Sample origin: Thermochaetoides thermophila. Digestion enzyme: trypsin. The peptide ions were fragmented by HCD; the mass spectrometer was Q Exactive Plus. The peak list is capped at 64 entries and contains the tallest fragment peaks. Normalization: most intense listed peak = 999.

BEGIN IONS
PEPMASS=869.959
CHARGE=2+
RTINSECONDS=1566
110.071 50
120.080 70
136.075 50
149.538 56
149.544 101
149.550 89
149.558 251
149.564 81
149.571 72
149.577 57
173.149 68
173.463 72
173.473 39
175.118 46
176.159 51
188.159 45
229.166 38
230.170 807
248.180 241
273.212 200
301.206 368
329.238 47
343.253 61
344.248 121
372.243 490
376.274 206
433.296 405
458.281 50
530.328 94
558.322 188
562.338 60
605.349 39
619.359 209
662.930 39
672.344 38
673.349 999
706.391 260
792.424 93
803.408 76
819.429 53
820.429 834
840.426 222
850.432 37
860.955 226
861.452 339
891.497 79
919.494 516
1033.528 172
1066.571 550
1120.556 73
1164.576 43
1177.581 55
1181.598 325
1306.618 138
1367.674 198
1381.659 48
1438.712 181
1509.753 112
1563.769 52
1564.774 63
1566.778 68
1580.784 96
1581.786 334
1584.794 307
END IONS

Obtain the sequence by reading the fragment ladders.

With m/z 869.959 and charge 2+, the precursor has a neutral mass of 1737.903 Da.

The y-ion series, read from the C-terminus, with a start of 19.018 (water plus a proton):
y1 376.274: +357.256 = K(+229.16)
y2 433.296: +57.022 = G
y3 562.338: +129.042 = E
y4 619.359: +57.021 = G
y5 706.391: +87.032 = S
y(n) 1066.571: +360.180 = an unresolved gap
y(n) 1181.598: +115.027 = D
y(n) 1367.674: +186.076 = W
y(n) 1438.712: +71.038 = A
Final y -> MH+: 300.20 = A with the terminal +229.16

b-ion ladder, read starting at the N-terminus, from a single proton (1.007):
b1 301.206: +300.199 = A with the terminal +229.16
b2 372.243: +71.037 = A
b3 558.322: +186.079 = W
b4 673.349: +115.027 = D
b(n) 1033.528: +360.179 = an unresolved gap
b(n) 1120.556: +87.028 = S
b(n) 1177.581: +57.025 = G
b(n) 1306.618: +129.037 = E
From: last b ion; to: whole peptide (MH+ - H2O); difference: 414.28 = a gap (could be G + K(+229.16), in either order)

Result: (tmt)-AAWD(360.179 Da)SGEGK(tmt), incomplete where a mass is shown.

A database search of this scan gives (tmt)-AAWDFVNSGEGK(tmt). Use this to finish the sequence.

FVN accounts for the 360.179 gap (calc. 360.180).
Total: 1737.909 Da calculated, 1737.903 Da from the precursor.

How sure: 0.99
Ions assigned: 120.080: immonium F; 230.170: intact tag; 273.212: a1+; 301.206: b1+; 344.248: a2+; 372.243: b2+; 376.274: y1+; 433.296: y2+; 530.328: a3+; 558.322: b3+; 562.338: y3+; 619.359: y4+; 673.349: b4+; 706.391: y5+; 803.408: y6-NH3+; 860.955: parent-H2O++; 861.452: parent-NH3++; 1033.528: b7+; 1066.571: y8+; 1120.556: b8+; 1164.576: y9-NH3+; 1177.581: b9+; 1181.598: y9+; 1306.618: b10+; 1367.674: y10+; 1438.712: y11+